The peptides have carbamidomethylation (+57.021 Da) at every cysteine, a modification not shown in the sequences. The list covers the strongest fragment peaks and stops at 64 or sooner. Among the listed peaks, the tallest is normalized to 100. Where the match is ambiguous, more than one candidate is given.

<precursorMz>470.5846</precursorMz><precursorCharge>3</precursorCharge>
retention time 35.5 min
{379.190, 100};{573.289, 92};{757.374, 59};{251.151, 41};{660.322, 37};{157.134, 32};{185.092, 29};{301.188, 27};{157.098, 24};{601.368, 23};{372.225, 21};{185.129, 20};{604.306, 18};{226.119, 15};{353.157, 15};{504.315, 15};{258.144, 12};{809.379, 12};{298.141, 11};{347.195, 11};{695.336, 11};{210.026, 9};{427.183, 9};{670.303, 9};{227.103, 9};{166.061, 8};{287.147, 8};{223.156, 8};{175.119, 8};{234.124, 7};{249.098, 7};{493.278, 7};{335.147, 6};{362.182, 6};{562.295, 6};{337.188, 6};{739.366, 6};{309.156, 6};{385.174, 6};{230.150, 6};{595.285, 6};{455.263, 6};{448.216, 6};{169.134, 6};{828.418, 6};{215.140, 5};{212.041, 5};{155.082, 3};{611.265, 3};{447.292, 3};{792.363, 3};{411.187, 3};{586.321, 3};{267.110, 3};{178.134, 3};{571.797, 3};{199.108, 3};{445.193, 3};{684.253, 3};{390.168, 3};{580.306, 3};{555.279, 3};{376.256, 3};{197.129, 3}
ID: LHELSDNPGATKK
Estimated probability: 99%
Modified residues: none | Molecular formula: C60H100N18O21 | Calculated mass: 1408.7310 Da | Matched intensity: 22% | Backbone bonds with an ion: 8 of 12 | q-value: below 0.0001 | Organism: Ruegeria pomeroyi | Measured neutral mass: 1408.732 Da | Order not shown by the fragments: L1-H2, E3-L4, T11-K13
Labelled peaks: 251.151 b2; 301.188 y6++; 601.368 y6; 226.119 PGA internal; 504.315 y5; 809.379 b7; 695.336 b6; 223.156 a2; 493.278 b4; 362.182 b3-H2O; 562.295 b5-H2O; 455.263 PGATK internal; 447.292 y4; 445.193 ELSD internal; 580.306 b5; 376.256 y3
Likely co-fragmented peptide: LAPSPEAEK, 2+, precursor 471.25. Ions: 185.129 b2; 347.195 y3; 573.289 y5; 660.322 y6; 757.374 y7

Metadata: Organisms in this study: Alteromonas macleodii and Ruegeria pomeroyi DSS-3. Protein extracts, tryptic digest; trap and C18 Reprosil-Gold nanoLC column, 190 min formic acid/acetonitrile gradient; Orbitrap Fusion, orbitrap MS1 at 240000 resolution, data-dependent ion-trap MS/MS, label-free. Sample conditions: strain: DSS-3; material: cells; medium: acetate. The proteins were cleaved with trypsin. Tandem mass spectra were obtained on Orbitrap Fusion.